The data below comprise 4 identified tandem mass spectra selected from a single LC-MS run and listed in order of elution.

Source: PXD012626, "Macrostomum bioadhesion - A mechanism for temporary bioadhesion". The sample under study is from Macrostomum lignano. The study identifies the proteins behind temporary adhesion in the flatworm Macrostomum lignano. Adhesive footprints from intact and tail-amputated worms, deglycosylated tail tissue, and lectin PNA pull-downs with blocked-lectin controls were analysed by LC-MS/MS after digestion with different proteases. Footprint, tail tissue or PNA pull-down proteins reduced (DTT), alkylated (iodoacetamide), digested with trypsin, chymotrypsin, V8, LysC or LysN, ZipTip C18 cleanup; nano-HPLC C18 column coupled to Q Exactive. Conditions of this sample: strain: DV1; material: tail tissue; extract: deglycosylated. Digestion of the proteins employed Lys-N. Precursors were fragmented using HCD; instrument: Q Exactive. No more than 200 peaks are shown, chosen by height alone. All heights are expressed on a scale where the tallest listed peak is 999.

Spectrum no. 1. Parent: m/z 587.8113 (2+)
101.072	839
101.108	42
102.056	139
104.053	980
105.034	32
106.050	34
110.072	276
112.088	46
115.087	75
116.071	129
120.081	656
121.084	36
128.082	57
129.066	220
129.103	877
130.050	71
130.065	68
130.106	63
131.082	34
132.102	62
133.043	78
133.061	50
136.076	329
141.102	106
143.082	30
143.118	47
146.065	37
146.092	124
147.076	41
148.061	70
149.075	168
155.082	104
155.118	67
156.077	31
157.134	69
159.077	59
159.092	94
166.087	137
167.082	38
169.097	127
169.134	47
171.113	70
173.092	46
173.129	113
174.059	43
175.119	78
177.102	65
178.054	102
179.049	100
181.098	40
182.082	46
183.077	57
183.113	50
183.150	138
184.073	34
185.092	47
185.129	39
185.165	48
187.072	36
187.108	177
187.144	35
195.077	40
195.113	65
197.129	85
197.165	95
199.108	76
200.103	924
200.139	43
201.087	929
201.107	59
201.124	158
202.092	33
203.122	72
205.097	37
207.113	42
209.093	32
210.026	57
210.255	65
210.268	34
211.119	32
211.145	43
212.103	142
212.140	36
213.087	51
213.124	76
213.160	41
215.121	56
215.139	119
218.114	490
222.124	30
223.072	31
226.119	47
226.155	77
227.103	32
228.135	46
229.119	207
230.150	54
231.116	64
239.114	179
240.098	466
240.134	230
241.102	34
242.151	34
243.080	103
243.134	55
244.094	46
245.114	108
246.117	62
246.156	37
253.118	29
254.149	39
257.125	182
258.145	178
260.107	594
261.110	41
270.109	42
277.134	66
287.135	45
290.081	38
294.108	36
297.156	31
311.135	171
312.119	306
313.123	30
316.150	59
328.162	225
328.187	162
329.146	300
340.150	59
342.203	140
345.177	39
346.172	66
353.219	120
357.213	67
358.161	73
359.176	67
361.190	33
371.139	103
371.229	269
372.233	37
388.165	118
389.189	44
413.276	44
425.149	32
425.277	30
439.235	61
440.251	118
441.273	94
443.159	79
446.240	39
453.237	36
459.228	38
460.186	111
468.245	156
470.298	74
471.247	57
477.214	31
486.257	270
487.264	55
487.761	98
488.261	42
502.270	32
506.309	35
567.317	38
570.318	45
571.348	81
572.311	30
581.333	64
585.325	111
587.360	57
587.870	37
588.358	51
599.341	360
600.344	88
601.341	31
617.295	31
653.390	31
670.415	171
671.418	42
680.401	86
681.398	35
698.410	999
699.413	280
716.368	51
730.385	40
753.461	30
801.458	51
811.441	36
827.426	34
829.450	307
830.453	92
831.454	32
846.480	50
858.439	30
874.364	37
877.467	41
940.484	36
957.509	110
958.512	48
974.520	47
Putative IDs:
* KEIDLVMQQA [0.99]
Order not shown by the fragments: K1-E2, Q9-A10
What each peak is:
m/z 218.114: y2
m/z 346.172: y3
m/z 477.214: y4
m/z 258.145: b2
m/z 371.229: b3
m/z 486.257: b4
m/z 599.341: b5
m/z 698.410: b6
m/z 829.450: b7
m/z 957.509: b8
m/z 200.103: y2-H2O
m/z 201.087: y2-NH3
m/z 328.162: y3-H2O
m/z 329.146: y3-NH3
m/z 460.186: y4-NH3
m/z 240.134: b2-H2O
m/z 353.219: b3-H2O
m/z 468.245: b4-H2O
m/z 581.333: b5-H2O
m/z 680.401: b6-H2O
m/z 811.441: b7-H2O
m/z 940.484: b8-NH3
m/z 101.108: a1
m/z 230.150: a2
m/z 571.348: a5
m/z 670.415: a6
m/z 801.458: a7
m/z 328.187: DLV internal
m/z 340.150: EID-H2O internal
m/z 342.203: IDL internal
m/z 358.161: EID internal
m/z 359.176: VMQ internal
m/z 388.165: MQQ internal
m/z 441.273: IDLV internal
m/z 459.228: DLVM internal
m/z 471.247: EIDL internal
m/z 101.072: imm. Q
m/z 102.056: imm. E
m/z 104.053: imm. M
m/z 201.107: y2-H2O iso1
m/z 202.092: y2-NH3 iso1
m/z 372.233: b3 iso1
m/z 487.264: b4 iso1
m/z 600.344: b5 iso1
m/z 671.418: a6 iso1
m/z 681.398: b6-H2O iso1
m/z 699.413: b6 iso1
m/z 830.453: b7 iso1
m/z 831.454: b7 iso2
m/z 958.512: b8 iso1

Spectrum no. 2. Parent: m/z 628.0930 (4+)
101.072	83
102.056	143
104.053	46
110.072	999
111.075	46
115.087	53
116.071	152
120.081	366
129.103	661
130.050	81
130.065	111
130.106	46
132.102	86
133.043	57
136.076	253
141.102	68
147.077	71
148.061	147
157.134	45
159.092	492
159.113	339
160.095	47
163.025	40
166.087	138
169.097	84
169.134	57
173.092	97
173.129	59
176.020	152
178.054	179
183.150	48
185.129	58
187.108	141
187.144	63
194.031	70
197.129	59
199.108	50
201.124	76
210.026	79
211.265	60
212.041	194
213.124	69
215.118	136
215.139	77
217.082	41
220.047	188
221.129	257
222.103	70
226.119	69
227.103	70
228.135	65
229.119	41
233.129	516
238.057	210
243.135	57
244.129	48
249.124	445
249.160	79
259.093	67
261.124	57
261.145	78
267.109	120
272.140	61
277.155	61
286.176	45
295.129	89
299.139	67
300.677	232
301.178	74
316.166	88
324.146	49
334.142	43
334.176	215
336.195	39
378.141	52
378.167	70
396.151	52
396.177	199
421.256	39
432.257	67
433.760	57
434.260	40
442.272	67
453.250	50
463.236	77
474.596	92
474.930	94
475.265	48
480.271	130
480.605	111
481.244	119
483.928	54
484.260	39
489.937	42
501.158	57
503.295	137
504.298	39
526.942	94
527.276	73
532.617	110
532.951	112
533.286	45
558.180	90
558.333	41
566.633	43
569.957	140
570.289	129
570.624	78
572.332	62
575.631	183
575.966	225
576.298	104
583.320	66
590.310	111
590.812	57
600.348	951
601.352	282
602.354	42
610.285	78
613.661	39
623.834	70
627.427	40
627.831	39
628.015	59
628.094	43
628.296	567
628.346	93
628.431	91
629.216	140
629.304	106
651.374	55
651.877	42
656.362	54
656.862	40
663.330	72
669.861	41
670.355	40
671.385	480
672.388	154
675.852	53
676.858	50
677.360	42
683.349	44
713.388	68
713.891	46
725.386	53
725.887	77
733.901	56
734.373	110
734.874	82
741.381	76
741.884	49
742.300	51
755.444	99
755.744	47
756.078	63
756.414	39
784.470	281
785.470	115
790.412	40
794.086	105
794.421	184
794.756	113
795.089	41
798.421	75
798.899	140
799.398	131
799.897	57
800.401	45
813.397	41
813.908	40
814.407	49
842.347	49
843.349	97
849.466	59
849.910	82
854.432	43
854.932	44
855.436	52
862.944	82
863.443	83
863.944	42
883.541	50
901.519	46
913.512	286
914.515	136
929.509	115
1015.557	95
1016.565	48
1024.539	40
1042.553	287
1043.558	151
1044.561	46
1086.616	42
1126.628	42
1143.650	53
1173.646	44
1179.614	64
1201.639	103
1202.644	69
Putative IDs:
* KDTVARVLPYWHEEIAPAIRSG via the M+1 peak [0.99]
Order not shown by the fragments: V4-R6, V7-L8, P9-Y10, I15-A16, I19-R20, S21-G22
What each peak is:
m/z 432.257: y4
m/z 503.295: y5
m/z 600.348: y6
m/z 300.677: y6^2+
m/z 784.470: y8
m/z 913.512: y9
m/z 1042.553: y10
m/z 1179.614: y11
m/z 590.310: y11^2+
m/z 683.349: y12^2+
m/z 755.744: y20^3+
m/z 794.086: y21^3+
m/z 244.129: b2
m/z 173.092: b3^2+
m/z 671.385: b6
m/z 336.195: b6^2+
m/z 883.541: b8
m/z 442.272: b8^2+
m/z 1143.650: b10
m/z 572.332: b10^2+
m/z 733.901: b12^2+
m/z 798.421: b13^2+
m/z 532.617: b13^3+
m/z 862.944: b14^2+
m/z 575.631: b14^3+
m/z 1173.646: b20^2+
m/z 583.320: y6-NH3
m/z 1024.539: y10-H2O
m/z 226.119: b2-H2O
m/z 227.103: b2-NH3
m/z 433.760: b8-NH3^2+
m/z 1126.628: b10-NH3
m/z 656.362: b11-H2O^2+
m/z 725.386: b12-NH3^2+
m/z 854.432: b14-NH3^2+
m/z 378.141: HEE-H2O internal
m/z 396.151: HEE internal
m/z 842.347: PYWHEE internal
m/z 102.056: imm. E
m/z 110.072: imm. H
m/z 136.076: imm. Y
m/z 159.092: imm. W
m/z 111.075: imm. H iso1
m/z 160.095: imm. W iso1
m/z 301.178: y6^2+ iso1
m/z 434.260: b8-NH3^2+ iso1
m/z 504.298: y5 iso1
m/z 532.951: b13^3+ iso1
m/z 533.286: b13^3+ iso2
m/z 575.966: b14^3+ iso1
m/z 576.298: b14^3+ iso2
m/z 590.812: y11^2+ iso1
m/z 601.352: y6 iso1
m/z 602.354: y6 iso2
m/z 656.862: b11-H2O^2+ iso1
m/z 672.388: b6 iso1
m/z 725.887: b12-NH3^2+ iso1
m/z 756.078: y20^3+ iso1
m/z 756.414: y20^3+ iso2
m/z 785.470: y8 iso1
m/z 794.421: y21^3+ iso1
m/z 794.756: y21^3+ iso2
m/z 795.089: y21^3+ iso3
m/z 843.349: PYWHEE internal iso1
m/z 854.932: b14-NH3^2+ iso1
m/z 855.436: b14-NH3^2+ iso2
m/z 863.443: b14^2+ iso1
m/z 863.944: b14^2+ iso2
m/z 914.515: y9 iso1
m/z 1043.558: y10 iso1
m/z 1044.561: y10 iso2

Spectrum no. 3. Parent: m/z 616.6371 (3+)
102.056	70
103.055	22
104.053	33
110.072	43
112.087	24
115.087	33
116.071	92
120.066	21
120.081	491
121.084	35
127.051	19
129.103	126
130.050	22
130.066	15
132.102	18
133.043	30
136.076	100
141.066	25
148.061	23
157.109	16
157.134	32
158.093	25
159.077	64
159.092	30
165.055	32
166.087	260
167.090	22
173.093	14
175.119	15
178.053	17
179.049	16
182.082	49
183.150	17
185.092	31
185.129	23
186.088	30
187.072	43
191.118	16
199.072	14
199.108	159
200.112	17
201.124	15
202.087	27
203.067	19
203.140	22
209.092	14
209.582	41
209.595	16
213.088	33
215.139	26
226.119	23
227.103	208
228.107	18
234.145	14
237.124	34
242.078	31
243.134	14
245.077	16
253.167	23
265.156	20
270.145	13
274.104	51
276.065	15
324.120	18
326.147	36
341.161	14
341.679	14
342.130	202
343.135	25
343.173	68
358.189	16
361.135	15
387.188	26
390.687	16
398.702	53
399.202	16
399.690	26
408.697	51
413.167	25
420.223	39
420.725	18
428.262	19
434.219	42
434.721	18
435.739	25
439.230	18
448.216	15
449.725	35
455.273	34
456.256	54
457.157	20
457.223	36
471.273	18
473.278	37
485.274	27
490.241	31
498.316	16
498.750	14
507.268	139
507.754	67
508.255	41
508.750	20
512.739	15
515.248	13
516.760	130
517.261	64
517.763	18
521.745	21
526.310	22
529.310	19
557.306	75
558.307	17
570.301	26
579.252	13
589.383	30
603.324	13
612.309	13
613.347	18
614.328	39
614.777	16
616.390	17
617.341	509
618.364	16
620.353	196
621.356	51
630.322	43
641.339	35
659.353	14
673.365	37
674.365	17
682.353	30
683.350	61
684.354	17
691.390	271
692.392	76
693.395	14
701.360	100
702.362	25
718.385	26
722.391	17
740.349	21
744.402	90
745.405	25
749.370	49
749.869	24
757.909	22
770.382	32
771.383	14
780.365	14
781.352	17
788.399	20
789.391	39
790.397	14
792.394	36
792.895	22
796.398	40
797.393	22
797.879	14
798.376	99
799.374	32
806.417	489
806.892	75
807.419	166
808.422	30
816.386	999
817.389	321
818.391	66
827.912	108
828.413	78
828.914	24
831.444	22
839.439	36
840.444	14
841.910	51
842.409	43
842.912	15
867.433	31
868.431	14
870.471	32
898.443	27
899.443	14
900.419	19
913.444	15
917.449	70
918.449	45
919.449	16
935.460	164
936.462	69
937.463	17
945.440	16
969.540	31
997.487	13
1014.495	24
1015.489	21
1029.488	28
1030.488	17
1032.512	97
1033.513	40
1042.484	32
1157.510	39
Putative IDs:
* GERLTGSDPEDALRNAF [0.99]
Order not shown by the fragments: G1-E2
What each peak is:
m/z 166.087: y1
m/z 237.124: y2
m/z 507.268: y4
m/z 620.353: y5
m/z 691.390: y6
m/z 806.417: y7
m/z 935.460: y8
m/z 1032.512: y9
m/z 516.760: y9^2+
m/z 187.072: b2
m/z 343.173: b3
m/z 456.256: b4
m/z 557.306: b5
m/z 614.328: b6
m/z 701.360: b7
m/z 816.386: b8
m/z 408.697: b8^2+
m/z 913.444: b9
m/z 457.223: b9^2+
m/z 1042.484: b10
m/z 521.745: b10^2+
m/z 1157.510: b11
m/z 614.777: b12^2+
m/z 749.370: b14^2+
m/z 841.910: b16^2+
m/z 490.241: y4-NH3
m/z 603.324: y5-NH3
m/z 788.399: y7-H2O
m/z 789.391: y7-NH3
m/z 917.449: y8-H2O
m/z 1014.495: y9-H2O
m/z 507.754: y9-H2O^2+
m/z 326.147: b3-NH3
m/z 439.230: b4-NH3
m/z 683.350: b7-H2O
m/z 798.376: b8-H2O
m/z 399.690: b8-H2O^2+
m/z 448.216: b9-H2O^2+
m/z 512.739: b10-H2O^2+
m/z 797.879: b15-NH3^2+
m/z 159.077: a2
m/z 428.262: a4
m/z 529.310: a5
m/z 673.365: a7
m/z 157.134: AL-CO internal
m/z 158.093: NA-CO internal
m/z 185.092: DP-CO internal
m/z 185.129: AL internal
m/z 186.088: NA internal
m/z 199.108: PE-CO internal
m/z 203.067: SD internal
m/z 209.092: PE-H2O internal
m/z 213.088: DP internal
m/z 215.139: LT internal
m/z 227.103: PE internal
m/z 245.077: ED internal
m/z 324.120: DPE-H2O internal
m/z 342.130: DPE internal
m/z 361.135: TGSD internal
m/z 413.167: PEDA internal
m/z 455.273: ALRN internal
m/z 457.157: DPED internal
m/z 682.353: PEDALR internal
m/z 102.056: imm. E
m/z 112.087: imm. R-NH3
m/z 120.081: imm. F
m/z 121.084: imm. F iso1
m/z 167.090: y1 iso1
m/z 200.112: PE-CO internal iso1
m/z 228.107: PE internal iso1
m/z 343.135: DPE internal iso1
m/z 508.255: y9-H2O^2+ iso1
m/z 517.261: y9^2+ iso1
m/z 517.763: y9^2+ iso2
m/z 558.307: b5 iso1
m/z 621.356: y5 iso1
m/z 674.365: a7 iso1
m/z 684.354: b7-H2O iso1
m/z 692.392: y6 iso1
m/z 693.395: y6 iso2
m/z 702.362: b7 iso1
m/z 749.869: b14^2+ iso1
m/z 790.397: y7-NH3 iso1
m/z 799.374: b8-H2O iso1
m/z 807.419: y7 iso1
m/z 808.422: y7 iso2
m/z 817.389: b8 iso1
m/z 818.391: b8 iso2
m/z 842.409: b16^2+ iso1
m/z 842.912: b16^2+ iso2
m/z 918.449: y8-H2O iso1
m/z 919.449: y8-H2O iso2
m/z 936.462: y8 iso1
m/z 937.463: y8 iso2
m/z 1033.513: y9 iso1

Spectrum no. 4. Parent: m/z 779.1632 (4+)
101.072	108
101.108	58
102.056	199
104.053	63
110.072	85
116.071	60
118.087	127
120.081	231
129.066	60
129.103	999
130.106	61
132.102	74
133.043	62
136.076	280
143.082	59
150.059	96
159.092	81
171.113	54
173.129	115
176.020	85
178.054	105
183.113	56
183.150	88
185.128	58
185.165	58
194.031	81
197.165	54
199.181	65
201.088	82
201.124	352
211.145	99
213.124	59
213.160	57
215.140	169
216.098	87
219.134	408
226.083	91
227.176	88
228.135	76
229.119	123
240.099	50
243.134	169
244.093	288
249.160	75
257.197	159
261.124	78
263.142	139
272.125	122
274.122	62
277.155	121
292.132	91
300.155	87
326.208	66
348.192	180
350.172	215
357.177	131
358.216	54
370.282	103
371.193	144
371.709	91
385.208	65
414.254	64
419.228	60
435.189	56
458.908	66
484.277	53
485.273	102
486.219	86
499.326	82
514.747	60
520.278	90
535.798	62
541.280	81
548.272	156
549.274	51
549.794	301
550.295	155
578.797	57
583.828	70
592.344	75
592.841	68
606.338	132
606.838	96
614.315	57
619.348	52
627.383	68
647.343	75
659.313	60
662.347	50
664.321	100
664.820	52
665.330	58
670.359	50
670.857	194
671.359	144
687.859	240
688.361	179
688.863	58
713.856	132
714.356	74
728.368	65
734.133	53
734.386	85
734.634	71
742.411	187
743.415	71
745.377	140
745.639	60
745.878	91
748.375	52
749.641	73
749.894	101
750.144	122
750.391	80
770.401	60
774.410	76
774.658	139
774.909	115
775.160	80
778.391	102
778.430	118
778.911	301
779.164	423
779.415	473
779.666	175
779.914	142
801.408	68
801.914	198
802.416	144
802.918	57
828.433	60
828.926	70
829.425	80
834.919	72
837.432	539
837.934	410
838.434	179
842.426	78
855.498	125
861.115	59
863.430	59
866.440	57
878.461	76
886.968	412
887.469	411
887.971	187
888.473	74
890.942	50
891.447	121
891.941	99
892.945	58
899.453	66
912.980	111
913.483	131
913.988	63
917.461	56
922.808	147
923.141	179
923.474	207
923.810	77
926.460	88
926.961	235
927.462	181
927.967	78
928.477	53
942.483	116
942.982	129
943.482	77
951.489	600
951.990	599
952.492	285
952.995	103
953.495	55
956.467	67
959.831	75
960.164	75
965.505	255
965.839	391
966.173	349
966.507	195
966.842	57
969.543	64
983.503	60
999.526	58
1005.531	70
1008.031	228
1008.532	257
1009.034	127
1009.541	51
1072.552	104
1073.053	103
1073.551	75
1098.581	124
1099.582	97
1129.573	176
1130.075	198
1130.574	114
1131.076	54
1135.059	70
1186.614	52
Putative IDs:
* KKLEQDINELEVALDSANRARADADKTV via the M+1 peak [0.99]
Order not shown by the fragments: S16-D25
What each peak is:
m/z 118.087: y1
m/z 219.134: y2
m/z 687.859: y13^2+
m/z 458.908: y13^3+
m/z 745.377: y14^2+
m/z 801.914: y15^2+
m/z 837.432: y16^2+
m/z 886.968: y17^2+
m/z 951.489: y18^2+
m/z 1008.031: y19^2+
m/z 1072.552: y20^2+
m/z 1129.573: y21^2+
m/z 829.425: y23^3+
m/z 257.197: b2
m/z 129.103: b2^2+
m/z 370.282: b3
m/z 499.326: b4
m/z 627.383: b5
m/z 742.411: b6
m/z 371.709: b6^2+
m/z 855.498: b7
m/z 969.543: b8
m/z 485.273: b8^2+
m/z 1098.581: b9
m/z 549.794: b9^2+
m/z 606.338: b10^2+
m/z 670.857: b11^2+
m/z 922.808: b25^3+
m/z 965.505: b26^3+
m/z 201.124: y2-H2O
m/z 828.433: y16-H2O^2+
m/z 828.926: y16-NH3^2+
m/z 878.461: y17-NH3^2+
m/z 942.483: y18-H2O^2+
m/z 999.526: y19-NH3^2+
m/z 541.280: b9-NH3^2+
m/z 662.347: b11-NH3^2+
m/z 101.108: a1
m/z 774.410: prec-H2O^4+
m/z 774.658: prec-NH3^4+
m/z 778.911: prec^4+
m/z 171.113: VA internal
m/z 185.128: AL internal
m/z 215.140: LE-CO internal
m/z 216.098: QD-CO internal
m/z 228.135: IN internal
m/z 229.119: DI internal
m/z 243.134: LE internal
m/z 244.093: QD internal
m/z 300.155: EVA internal
m/z 357.177: QDI internal
m/z 371.193: LEQ internal
m/z 486.219: LEQD internal
m/z 101.072: imm. Q
m/z 102.056: imm. E
m/z 550.295: b9^2+ iso1
m/z 606.838: b10^2+ iso1
m/z 671.359: b11^2+ iso1
m/z 688.361: y13^2+ iso1
m/z 688.863: y13^2+ iso2
m/z 743.415: b6 iso1
m/z 745.878: y14^2+ iso1
m/z 774.909: prec-NH3^4+ iso1
m/z 775.160: prec-NH3^4+ iso2
m/z 779.164: prec^4+ iso1
m/z 779.415: prec^4+ iso2
m/z 779.666: prec^4+ iso3
m/z 802.416: y15^2+ iso1
m/z 802.918: y15^2+ iso2
m/z 837.934: y16^2+ iso1
m/z 838.434: y16^2+ iso2
m/z 887.469: y17^2+ iso1
m/z 887.971: y17^2+ iso2
m/z 888.473: y17^2+ iso3
m/z 923.141: b25^3+ iso1
m/z 923.474: b25^3+ iso2
m/z 923.810: b25^3+ iso3
m/z 942.982: y18-H2O^2+ iso1
m/z 943.482: y18-H2O^2+ iso2
m/z 951.990: y18^2+ iso1
m/z 952.492: y18^2+ iso2
m/z 952.995: y18^2+ iso3
m/z 965.839: b26^3+ iso1
m/z 966.173: b26^3+ iso2
m/z 966.507: b26^3+ iso3
m/z 1008.532: y19^2+ iso1
m/z 1009.034: y19^2+ iso2
m/z 1009.541: y19^2+ iso3
m/z 1073.053: y20^2+ iso1
m/z 1073.551: y20^2+ iso2
m/z 1099.582: b9 iso1
m/z 1130.075: y21^2+ iso1
m/z 1130.574: y21^2+ iso2
m/z 1131.076: y21^2+ iso3